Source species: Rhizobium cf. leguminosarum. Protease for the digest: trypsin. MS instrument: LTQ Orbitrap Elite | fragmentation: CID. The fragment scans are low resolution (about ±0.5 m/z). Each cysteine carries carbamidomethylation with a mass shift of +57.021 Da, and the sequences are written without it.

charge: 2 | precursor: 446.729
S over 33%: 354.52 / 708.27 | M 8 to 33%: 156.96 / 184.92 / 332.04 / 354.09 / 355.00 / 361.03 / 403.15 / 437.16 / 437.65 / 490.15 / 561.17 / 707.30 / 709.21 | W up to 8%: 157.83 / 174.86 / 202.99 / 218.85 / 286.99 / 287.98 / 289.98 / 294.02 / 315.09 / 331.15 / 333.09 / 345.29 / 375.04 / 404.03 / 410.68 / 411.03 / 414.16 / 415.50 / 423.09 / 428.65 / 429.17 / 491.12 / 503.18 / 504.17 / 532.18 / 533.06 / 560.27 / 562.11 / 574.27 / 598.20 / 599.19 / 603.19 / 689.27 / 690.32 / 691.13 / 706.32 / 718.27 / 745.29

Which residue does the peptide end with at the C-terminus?
R, arginine.

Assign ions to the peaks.
156.96: a2 or y1-H2O
184.92: b2
289.98: y2
315.09: b3-NH3
332.04: b3
354.52: y6(2+)
361.03: y3
403.15: b4
404.03: b4 isotope
411.03: y7(2+)
437.65: parent-H2O(2+)
490.15: y4
491.12: y4 isotope
532.18: b5
533.06: b5 isotope
561.17: y5
562.11: y5 isotope
603.19: b6
708.27: y6
709.21: y6 isotope
718.27: b7

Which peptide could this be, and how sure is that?
1. AIFAEADR, 0.99

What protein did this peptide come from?
Small ribosomal subunit protein uS4 (rpsD, B5ZRF1, Rhizobium leguminosarum), residues 72 to 79.

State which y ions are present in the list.
y2, y3, y4, y5, y6 and y7.